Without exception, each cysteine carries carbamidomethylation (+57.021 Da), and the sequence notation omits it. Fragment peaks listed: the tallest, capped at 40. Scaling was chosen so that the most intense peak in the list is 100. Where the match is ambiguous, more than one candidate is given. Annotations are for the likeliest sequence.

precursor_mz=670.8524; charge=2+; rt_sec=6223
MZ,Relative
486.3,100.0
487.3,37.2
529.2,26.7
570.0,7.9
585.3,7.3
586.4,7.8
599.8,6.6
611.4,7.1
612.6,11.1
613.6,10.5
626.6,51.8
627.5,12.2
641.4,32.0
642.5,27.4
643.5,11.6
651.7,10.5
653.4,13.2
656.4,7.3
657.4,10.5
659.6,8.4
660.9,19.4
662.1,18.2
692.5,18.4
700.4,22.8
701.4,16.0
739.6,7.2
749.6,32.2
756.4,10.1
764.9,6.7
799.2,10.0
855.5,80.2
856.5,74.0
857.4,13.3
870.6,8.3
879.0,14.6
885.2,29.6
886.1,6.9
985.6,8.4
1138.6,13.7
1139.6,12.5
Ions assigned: y5 486.3, y6 585.3, y7 700.4, y9 856.5, y10 985.6, b6 641.4, b7 756.4, b8 855.5, b11 1138.6, y5 M+1 487.3, y9 M+1 857.4
Proposed sequence: LIEEGVDVPEGLA [0.99]
PTMs: none | Elemental formula: C59H97N13O22 | Intensity explained: 48% | From protein: Pro-epidermal growth factor (EGF, P01133) | Position in protein: 549-561 | Organism: Homo sapiens | Peptide ends: one end was not made by the enzyme | Order not fixed by the main ion series: L1-E3, G5-V6, P9-G11, L12-A13

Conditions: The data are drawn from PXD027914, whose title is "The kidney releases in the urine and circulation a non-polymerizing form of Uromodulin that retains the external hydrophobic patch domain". Sample: Homo sapiens. Sample details: method: Orbitrap Fusion Lumos, trypsin digest, CID. Protease used: trypsin. Fragmentation was carried out by CID. Fragment tolerance: 0.5 m/z.